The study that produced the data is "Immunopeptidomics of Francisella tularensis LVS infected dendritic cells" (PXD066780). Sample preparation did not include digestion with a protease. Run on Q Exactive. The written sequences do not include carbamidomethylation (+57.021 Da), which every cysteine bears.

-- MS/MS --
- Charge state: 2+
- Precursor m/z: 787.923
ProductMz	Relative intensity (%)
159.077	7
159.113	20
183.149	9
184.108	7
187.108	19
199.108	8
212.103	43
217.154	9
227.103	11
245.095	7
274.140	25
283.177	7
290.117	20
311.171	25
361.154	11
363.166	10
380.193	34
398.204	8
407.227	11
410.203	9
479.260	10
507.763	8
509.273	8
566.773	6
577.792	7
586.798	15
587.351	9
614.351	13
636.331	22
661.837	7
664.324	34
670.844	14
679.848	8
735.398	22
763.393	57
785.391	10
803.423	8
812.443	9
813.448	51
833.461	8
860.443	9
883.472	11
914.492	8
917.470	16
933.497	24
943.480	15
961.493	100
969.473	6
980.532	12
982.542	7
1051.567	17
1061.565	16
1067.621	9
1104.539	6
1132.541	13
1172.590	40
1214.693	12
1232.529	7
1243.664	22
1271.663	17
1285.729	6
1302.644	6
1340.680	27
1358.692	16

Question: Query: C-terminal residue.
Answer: The residue is valine (V).

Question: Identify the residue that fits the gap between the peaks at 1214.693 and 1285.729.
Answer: It works out to 71.036, which fits alanine (A) (residue mass 71.037).

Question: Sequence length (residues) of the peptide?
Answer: Peptide length = 15 residues.

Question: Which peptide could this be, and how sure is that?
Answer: TGMAFRVPTPNVSVV
Confidence: high

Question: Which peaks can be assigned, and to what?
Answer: 159.077 -> b2, 159.113 -> int VS-CO, 184.108 -> int PN-CO, 187.108 -> int VS, 199.108 -> int PT, 212.103 -> int PN, 217.154 -> y2, 290.117 -> b3, 311.171 -> int PNV, 361.154 -> b4, 398.204 -> int PNVS, 410.203 -> int PTPN, 509.273 -> int PTPNV, 577.792 -> b11-H2O 2+, 586.798 -> b11 2+, 614.351 -> y6, 636.331 -> b12 2+, 664.324 -> b6, 670.844 -> b13-H2O 2+, 679.848 -> b13 2+, 735.398 -> a7, 763.393 -> b7, 860.443 -> b8, 933.497 -> a9, 943.480 -> b9-H2O, 961.493 -> b9, 1067.621 -> y10, 1172.590 -> b11, 1214.693 -> y11, 1243.664 -> a12, 1271.663 -> b12, 1285.729 -> y12, 1340.680 -> b13-H2O, 1358.692 -> b13

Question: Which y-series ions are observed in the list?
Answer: y2, y6, y10, y11 and y12.

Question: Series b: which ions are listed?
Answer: b2, b3, b4, b6, b7, b8, b9, b11, b12 and b13.

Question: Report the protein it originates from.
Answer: Glyceraldehyde-3-phosphate dehydrogenase, testis-specific (Gapdhs, Q64467, Mus musculus), residues 333 to 347; number of other genes with the same peptide: 3.